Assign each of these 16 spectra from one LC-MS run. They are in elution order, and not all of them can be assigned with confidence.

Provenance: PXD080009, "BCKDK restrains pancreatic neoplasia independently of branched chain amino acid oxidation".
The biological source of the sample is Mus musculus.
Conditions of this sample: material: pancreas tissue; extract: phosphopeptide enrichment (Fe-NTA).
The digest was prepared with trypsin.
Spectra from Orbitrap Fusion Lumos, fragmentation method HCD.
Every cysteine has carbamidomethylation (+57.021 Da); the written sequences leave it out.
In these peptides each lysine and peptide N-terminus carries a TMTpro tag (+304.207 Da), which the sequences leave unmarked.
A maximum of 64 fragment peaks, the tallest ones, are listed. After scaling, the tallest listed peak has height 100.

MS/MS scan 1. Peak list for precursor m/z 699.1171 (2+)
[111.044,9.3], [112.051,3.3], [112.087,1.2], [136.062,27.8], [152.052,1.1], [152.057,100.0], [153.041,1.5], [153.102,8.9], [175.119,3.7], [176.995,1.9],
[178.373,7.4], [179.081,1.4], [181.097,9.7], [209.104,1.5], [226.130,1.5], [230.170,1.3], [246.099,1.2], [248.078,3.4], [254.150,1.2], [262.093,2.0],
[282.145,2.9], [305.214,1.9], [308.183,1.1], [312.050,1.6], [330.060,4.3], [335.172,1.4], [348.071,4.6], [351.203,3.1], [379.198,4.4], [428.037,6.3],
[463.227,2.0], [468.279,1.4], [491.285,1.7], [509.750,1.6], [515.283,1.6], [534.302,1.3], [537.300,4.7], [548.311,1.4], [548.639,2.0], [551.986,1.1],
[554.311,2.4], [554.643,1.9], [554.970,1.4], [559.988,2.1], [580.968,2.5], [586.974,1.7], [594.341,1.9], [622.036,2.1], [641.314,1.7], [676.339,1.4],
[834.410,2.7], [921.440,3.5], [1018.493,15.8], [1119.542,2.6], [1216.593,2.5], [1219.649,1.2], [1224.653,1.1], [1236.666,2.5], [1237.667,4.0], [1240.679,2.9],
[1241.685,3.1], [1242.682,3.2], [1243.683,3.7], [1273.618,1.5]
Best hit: not identified

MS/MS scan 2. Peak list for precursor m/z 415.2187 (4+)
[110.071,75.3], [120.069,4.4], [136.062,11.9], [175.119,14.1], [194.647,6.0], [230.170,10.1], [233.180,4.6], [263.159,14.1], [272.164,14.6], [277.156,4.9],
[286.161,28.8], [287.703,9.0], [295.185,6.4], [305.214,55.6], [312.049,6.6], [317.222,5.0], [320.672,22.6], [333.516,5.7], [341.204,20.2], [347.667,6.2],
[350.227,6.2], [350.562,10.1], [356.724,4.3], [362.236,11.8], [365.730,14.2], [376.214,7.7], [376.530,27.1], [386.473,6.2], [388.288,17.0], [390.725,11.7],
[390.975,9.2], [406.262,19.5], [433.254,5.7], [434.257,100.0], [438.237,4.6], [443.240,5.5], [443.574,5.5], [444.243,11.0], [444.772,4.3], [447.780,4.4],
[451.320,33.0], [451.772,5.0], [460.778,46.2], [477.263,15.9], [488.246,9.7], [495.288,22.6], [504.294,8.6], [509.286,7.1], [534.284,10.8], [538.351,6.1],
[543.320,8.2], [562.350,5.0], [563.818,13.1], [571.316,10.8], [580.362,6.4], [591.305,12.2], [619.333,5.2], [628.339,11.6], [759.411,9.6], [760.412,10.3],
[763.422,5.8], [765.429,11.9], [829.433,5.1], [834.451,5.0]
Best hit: EHS(ph)PSREK
Confidence in the match: 0.75
What each peak is:
mz,ion
451.320,y1+ +K
580.362,y2+ +E
460.778,y5++ +PSR
434.257,b1+ +E
571.316,b2+ +H
286.161,b2++
562.350,y2-H2O+
451.772,y5-H2O++
495.288,y6-H3PO4++
563.818,y7-H3PO4++
277.156,b2-H2O++
320.672,b3-H3PO4++
406.262,a1+
543.320,a2+
390.725,p-H3PO4++++
829.433,p++
110.071,Imm-H
305.214,tag ion
390.975,p-H3PO4++++ isotope

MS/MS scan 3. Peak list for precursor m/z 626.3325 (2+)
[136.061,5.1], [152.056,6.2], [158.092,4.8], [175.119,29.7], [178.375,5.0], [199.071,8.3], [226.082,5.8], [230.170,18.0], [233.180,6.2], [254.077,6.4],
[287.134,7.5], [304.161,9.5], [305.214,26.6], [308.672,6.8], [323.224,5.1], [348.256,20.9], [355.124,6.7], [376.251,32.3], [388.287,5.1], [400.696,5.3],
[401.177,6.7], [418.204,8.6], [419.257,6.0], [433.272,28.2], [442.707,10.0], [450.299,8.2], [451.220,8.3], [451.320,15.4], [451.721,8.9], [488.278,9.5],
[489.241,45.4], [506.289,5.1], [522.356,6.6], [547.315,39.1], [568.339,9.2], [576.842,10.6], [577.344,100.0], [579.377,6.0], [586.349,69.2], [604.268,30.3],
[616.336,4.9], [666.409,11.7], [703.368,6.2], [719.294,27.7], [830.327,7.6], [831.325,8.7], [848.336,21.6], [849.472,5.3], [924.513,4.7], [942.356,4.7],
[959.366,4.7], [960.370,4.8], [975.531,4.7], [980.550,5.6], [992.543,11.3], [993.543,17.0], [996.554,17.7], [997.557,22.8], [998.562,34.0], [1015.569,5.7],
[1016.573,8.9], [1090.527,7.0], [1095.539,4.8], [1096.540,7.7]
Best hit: GGS(ph)SGAK
Confidence in the match: 0.60
Could also be: GGSS(ph)GAK 0.20
What each peak is for the leading candidate:
mz,ion
451.320,y1+ +K
522.356,y2+ +A
579.377,y3+ +G
666.409,y4+ +S
419.257,b2+ +GG
488.278,b3-H3PO4+
703.368,b6-H3PO4+
577.344,p-H3PO4++
305.214,tag ion

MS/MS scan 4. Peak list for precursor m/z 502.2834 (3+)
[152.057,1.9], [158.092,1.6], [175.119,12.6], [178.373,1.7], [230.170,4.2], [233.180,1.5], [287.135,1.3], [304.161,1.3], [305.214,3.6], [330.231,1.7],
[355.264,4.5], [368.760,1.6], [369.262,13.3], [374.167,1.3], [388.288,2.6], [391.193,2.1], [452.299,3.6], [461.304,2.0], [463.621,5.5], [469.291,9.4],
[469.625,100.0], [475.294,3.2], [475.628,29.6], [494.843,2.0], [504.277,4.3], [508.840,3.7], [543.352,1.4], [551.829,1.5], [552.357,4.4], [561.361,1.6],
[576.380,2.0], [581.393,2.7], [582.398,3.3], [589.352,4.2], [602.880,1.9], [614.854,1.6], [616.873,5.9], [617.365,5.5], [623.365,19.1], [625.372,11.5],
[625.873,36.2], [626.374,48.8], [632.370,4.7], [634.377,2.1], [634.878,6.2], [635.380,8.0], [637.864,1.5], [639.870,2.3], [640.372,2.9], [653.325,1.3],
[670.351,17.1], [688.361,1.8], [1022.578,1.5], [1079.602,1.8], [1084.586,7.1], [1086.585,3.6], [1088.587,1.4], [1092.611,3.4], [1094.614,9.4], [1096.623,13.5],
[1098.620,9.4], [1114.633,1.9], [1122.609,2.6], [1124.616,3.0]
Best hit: KPS(ph)LSER
Confidence in the match: 0.95
Protein's organism: Mus musculus
What each peak is:
mz,ion
175.119,y1+ +R
304.161,y2+ +E
391.193,y3+ +S
504.277,y4+ +L
369.262,b1++ +K
158.092,y1-NH3+
287.135,y2-NH3+
374.167,y3-NH3+
670.351,y6-H3PO4+
452.299,b3-H3PO4++
508.840,b4-H3PO4++
552.357,b5-H3PO4++
616.873,b6-H3PO4++
469.625,p-H3PO4+++
305.214,tag ion

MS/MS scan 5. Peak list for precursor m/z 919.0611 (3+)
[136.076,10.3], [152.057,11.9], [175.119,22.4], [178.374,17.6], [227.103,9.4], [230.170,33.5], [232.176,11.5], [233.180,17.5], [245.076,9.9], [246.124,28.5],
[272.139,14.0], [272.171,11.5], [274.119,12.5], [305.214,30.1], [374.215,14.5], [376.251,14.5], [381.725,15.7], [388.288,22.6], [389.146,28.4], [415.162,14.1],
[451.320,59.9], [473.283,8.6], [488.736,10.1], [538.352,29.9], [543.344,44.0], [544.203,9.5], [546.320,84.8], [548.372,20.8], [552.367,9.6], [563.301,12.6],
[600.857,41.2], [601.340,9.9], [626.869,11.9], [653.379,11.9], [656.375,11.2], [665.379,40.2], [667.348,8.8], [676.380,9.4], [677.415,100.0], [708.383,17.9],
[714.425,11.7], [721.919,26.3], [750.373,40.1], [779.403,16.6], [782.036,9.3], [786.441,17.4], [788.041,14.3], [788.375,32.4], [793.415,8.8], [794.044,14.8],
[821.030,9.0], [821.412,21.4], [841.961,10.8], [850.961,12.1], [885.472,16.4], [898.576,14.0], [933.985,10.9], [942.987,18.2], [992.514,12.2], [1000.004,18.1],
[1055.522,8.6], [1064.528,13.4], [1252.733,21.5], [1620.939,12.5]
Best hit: unknown

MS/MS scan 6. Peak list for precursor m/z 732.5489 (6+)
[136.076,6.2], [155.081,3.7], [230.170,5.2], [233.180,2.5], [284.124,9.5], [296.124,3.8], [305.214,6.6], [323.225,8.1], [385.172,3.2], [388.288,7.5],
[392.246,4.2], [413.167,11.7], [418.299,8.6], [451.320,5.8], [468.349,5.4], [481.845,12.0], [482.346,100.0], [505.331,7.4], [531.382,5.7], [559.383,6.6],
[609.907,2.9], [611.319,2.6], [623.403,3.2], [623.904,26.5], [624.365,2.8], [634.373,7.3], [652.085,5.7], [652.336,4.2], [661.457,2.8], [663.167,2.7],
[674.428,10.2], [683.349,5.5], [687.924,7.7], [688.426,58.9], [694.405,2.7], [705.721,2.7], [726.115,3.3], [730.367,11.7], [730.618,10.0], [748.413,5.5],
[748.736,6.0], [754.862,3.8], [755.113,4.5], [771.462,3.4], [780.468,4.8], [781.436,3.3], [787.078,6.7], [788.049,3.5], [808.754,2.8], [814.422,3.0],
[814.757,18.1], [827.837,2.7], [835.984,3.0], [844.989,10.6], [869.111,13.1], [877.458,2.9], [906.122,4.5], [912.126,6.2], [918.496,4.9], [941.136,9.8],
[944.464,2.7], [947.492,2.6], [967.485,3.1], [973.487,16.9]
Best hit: not identified

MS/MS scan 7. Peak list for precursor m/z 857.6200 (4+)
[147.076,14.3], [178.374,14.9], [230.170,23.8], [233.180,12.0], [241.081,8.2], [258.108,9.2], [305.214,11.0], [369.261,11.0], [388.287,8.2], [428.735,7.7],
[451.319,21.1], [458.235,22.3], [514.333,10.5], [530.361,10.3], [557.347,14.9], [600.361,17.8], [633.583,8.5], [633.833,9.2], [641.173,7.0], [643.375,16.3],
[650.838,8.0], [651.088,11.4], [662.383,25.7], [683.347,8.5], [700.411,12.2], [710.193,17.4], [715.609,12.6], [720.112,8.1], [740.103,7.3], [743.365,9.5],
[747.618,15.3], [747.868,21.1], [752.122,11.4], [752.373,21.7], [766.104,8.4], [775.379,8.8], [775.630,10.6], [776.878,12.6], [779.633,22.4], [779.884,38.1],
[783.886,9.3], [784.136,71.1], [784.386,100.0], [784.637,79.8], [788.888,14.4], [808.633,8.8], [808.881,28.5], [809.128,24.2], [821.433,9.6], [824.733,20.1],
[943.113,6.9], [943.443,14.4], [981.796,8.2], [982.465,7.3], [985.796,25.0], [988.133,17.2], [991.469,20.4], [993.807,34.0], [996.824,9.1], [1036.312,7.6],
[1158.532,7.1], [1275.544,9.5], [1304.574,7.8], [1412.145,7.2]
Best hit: not identified

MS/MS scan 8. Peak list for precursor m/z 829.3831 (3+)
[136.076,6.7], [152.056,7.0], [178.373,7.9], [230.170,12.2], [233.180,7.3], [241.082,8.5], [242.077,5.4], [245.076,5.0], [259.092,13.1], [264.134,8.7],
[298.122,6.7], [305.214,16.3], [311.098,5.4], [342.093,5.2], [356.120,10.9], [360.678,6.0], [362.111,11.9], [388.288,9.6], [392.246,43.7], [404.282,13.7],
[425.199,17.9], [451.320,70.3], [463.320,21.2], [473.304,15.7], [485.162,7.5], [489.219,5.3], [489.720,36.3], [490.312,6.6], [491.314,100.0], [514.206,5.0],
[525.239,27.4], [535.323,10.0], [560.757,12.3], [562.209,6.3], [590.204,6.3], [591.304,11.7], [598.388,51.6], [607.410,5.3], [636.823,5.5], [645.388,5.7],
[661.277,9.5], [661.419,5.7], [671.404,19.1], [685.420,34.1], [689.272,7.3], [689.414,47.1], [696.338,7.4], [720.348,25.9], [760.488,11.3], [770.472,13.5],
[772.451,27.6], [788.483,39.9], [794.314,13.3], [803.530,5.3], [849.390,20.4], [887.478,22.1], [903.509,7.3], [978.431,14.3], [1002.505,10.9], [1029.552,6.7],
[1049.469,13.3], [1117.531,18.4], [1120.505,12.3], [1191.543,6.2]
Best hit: not identified

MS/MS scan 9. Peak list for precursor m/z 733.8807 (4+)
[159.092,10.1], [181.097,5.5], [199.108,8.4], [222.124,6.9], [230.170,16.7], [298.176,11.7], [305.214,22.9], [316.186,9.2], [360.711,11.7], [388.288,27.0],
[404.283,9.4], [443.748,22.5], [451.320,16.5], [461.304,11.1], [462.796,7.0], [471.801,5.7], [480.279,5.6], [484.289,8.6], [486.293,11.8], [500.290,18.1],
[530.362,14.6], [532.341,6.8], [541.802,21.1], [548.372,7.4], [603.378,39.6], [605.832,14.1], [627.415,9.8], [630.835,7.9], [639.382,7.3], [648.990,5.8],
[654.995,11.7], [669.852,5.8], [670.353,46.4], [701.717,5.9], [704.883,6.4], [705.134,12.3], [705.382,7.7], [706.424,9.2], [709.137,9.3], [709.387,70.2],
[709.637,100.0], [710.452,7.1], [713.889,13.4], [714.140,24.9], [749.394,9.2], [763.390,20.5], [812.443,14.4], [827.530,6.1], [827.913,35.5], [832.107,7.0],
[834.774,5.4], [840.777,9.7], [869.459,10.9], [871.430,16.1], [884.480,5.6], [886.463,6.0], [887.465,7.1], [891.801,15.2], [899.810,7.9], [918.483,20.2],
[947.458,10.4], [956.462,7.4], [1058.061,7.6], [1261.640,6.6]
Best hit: MQRPS(ph)LPDLSRPNTASGTGMK
Confidence in the match: 0.90
Protein's organism: Mus musculus
What each peak is:
mz,ion
451.320,y1+ +K
639.382,y3+ +GM
884.480,y6+ +SGT
812.443,y13++
918.483,y15++ +PD
360.711,b3++ +MQR
1058.061,y18-H3PO4++
443.748,b5-H3PO4++
500.290,b6-H3PO4++
709.387,p-H3PO4++++
305.214,tag ion
709.637,p-H3PO4++++ isotope

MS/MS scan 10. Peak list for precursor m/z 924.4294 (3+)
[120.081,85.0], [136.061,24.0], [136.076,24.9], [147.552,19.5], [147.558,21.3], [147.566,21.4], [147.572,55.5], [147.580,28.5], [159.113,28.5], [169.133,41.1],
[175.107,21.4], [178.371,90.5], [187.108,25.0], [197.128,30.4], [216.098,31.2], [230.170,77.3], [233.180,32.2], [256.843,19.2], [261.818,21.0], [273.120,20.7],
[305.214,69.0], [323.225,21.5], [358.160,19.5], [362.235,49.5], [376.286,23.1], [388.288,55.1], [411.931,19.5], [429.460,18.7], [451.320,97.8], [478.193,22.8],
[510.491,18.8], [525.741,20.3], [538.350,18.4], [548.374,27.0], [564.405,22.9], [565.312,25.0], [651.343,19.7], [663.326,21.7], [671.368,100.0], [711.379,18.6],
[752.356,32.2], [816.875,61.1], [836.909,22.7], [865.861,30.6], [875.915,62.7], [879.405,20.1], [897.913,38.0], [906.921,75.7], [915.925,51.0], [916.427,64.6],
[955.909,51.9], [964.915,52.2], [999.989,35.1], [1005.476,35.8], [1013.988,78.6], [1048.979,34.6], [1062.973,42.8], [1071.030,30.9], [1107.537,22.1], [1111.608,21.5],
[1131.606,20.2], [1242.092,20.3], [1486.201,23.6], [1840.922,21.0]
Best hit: not identified

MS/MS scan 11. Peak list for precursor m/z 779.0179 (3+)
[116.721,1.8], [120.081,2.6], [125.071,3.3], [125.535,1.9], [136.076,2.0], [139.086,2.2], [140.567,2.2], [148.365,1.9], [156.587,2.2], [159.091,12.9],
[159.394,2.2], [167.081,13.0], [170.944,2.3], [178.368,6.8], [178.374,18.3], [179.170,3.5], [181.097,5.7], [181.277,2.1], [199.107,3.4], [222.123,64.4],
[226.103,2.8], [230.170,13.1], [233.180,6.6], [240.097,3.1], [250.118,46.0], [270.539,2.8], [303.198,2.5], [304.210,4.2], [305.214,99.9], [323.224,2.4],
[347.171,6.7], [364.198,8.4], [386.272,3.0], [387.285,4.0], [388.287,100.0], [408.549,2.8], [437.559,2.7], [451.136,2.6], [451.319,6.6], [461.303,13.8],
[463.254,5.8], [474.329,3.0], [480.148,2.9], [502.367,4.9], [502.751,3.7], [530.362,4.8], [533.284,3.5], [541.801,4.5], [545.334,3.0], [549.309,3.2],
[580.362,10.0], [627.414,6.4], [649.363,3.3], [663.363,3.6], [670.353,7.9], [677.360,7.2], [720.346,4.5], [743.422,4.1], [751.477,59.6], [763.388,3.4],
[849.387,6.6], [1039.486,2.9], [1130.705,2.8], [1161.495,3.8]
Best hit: QGDDEQS(ph)DWFYEK
Confidence in the match: 0.65
What each peak is:
mz,ion
451.319,y1+ +K
580.362,y2+ +E
743.422,y3+ +Y
720.346,b4+
849.387,b5+ +E
1161.495,b8-H3PO4+
120.081,Imm-F
136.076,Imm-Y
159.091,Imm-W
305.214,tag ion

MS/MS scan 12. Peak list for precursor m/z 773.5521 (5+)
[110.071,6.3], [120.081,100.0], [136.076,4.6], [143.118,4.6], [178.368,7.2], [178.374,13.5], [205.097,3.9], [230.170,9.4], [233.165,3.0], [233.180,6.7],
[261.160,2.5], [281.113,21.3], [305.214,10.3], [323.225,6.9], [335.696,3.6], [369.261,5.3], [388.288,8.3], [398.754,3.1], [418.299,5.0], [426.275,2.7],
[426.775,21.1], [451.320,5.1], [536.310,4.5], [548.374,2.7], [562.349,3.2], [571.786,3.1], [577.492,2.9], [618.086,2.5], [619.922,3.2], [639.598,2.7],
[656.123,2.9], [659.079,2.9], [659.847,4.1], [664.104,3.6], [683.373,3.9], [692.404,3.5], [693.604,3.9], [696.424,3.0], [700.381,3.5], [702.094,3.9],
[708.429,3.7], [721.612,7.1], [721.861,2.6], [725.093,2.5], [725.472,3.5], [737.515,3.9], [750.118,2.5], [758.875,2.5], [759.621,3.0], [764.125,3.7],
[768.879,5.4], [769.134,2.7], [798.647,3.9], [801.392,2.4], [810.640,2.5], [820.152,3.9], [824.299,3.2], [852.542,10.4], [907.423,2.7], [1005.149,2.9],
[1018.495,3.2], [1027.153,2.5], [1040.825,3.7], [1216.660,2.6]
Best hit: no reliable match

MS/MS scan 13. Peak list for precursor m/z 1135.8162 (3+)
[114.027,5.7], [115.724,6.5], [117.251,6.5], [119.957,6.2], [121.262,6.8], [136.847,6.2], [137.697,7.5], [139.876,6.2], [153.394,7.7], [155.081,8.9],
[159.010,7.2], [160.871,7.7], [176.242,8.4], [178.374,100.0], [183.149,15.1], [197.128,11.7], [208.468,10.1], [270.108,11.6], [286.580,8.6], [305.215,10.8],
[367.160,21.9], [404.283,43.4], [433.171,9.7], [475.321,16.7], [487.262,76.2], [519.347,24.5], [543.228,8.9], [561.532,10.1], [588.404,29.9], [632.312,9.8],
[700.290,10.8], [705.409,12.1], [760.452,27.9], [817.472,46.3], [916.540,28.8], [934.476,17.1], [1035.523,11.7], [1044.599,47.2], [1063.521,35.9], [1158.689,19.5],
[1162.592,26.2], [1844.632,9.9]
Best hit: none found

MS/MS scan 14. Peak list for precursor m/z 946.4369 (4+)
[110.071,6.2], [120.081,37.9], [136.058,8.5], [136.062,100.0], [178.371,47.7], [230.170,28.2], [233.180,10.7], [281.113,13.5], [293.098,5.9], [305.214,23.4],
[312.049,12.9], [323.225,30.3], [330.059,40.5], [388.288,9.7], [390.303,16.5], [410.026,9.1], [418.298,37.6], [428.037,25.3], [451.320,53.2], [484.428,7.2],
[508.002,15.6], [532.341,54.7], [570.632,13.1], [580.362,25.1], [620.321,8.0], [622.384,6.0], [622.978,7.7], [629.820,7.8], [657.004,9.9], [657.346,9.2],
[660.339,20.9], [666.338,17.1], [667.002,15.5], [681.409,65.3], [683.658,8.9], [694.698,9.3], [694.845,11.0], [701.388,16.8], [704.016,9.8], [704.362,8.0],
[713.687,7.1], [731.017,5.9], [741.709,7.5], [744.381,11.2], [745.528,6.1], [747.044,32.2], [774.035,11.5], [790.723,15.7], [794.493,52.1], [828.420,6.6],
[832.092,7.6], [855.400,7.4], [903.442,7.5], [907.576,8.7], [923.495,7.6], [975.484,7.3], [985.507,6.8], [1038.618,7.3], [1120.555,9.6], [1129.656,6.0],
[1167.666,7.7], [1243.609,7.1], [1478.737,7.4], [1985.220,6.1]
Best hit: unknown

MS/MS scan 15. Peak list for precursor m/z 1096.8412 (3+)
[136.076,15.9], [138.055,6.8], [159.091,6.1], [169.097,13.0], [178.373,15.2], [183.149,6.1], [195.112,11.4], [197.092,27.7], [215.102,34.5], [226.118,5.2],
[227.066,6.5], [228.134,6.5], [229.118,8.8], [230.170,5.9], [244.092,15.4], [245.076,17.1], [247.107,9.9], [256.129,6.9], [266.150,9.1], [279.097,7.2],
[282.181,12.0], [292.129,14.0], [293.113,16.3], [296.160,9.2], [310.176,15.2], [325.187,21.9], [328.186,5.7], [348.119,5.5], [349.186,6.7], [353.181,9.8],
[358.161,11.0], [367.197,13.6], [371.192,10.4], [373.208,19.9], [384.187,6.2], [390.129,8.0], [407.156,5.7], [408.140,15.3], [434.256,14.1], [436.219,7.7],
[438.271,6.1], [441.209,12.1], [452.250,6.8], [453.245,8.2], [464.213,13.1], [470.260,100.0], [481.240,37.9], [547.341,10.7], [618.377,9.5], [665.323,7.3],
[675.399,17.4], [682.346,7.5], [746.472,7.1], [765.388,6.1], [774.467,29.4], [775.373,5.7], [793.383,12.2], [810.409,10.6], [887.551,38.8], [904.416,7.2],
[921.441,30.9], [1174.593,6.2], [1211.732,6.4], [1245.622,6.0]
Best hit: not identified

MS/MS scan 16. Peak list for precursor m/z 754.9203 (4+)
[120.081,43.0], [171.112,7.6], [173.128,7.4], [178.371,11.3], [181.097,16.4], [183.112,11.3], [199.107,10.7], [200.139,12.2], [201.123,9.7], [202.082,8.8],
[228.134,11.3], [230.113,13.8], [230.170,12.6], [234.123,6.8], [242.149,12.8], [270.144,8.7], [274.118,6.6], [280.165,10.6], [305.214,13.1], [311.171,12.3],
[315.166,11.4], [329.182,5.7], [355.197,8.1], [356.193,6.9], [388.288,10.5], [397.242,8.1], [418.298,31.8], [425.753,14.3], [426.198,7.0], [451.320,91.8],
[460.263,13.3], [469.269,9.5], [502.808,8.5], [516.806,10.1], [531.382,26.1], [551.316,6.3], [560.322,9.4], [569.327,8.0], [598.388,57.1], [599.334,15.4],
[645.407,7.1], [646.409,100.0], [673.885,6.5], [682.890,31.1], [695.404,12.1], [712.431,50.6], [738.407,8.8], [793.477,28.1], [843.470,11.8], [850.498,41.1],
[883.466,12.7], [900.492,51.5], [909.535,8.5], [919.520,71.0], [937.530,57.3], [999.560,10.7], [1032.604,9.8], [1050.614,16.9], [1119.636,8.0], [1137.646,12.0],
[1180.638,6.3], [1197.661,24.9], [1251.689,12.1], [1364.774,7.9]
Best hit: VFLWGSFRDNNGVIGLLEPM(ox)K
Confidence in the match: 0.35
What each peak is:
mz,ion
451.320,y1+ +K
695.404,y3+ +PM(ox)
937.530,y5+ +LE
469.269,y5++
1050.614,y6+ +L
919.520,y5-H2O+
460.263,y5-H2O++
1032.604,y6-H2O+
516.806,y6-H2O++
120.081,Imm-F
305.214,tag ion
Probable second peptide in the scan: LLDFGSLSNLQVTQPTVGMNFK, 4+, precursor 755.17. Ions: b2+ 531.382, y2+ 598.388, b3+ 646.409, y3+ 712.431, b4+ 793.477, y4+ 843.470, b5+ 850.498, y5+ 900.492, y6+ 999.560, b8+ 1137.646, y8+ 1197.661, b9+ 1251.689, b10+ 1364.774